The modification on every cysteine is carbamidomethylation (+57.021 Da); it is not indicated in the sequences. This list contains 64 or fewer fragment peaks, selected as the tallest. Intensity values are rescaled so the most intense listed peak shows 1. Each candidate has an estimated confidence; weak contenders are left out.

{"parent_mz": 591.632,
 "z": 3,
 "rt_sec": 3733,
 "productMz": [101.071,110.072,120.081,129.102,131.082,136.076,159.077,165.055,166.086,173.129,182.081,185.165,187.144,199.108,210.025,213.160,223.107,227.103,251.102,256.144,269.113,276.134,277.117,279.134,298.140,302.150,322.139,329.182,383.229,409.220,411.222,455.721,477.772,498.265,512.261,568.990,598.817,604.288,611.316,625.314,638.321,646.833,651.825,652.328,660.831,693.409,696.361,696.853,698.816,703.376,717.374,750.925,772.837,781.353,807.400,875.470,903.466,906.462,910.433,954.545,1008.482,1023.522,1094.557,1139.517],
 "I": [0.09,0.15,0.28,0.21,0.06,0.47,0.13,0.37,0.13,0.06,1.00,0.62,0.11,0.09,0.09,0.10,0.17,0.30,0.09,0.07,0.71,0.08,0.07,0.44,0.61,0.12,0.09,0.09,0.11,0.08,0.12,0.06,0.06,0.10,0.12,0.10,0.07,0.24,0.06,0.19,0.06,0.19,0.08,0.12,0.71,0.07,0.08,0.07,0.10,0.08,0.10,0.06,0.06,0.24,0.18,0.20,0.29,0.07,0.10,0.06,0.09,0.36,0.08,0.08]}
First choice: ASIHKDSGNIPEAIASY [confident]
Modified residues: none; Share of listed intensity explained: 46%; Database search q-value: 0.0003; Source protein: UDP-N-acetylglucosamine--peptide N-acetylglucosaminyltransferase 110 kDa subunit (OGT, O15294); Species: Homo sapiens; Neutral mass: 1771.874 Da; Residues the ladder does not order: A1-S2, I3-H4, K5-N9, P11-E12
Ions assigned: imm H (110.07) | a2 (131.08) | imm Y (136.08) | b2 (159.08) | y1 (182.08) | y2-H2O (251.10) | y2 (269.11) | int PEA (298.14) | y3-H2O (322.14) | b4 (409.22) | int IPEA (411.22) | b9++ (455.72) | b10++ (512.26) | b12++ (625.31) | b13-H2O++ (651.83) | b13-H2O++ iso1 (652.33) | b13++ (660.83) | b14++ (717.37) | b9 (910.43) | b10 (1023.52)

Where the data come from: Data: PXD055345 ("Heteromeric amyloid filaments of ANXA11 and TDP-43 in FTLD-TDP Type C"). The sample was taken from Homo sapiens. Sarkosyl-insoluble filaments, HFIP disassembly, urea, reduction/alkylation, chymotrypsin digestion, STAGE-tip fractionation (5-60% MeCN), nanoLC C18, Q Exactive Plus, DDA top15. The sample: material: prefrontal cortex, sarkosyl-insoluble filament extract; clinical group: FTLD-TDP type C; extract: sarkosyl-insoluble, chymotrypsin digest; fraction: 3. Proteins were proteolysed with chymotrypsin. Acquisition: HCD on Q Exactive Plus.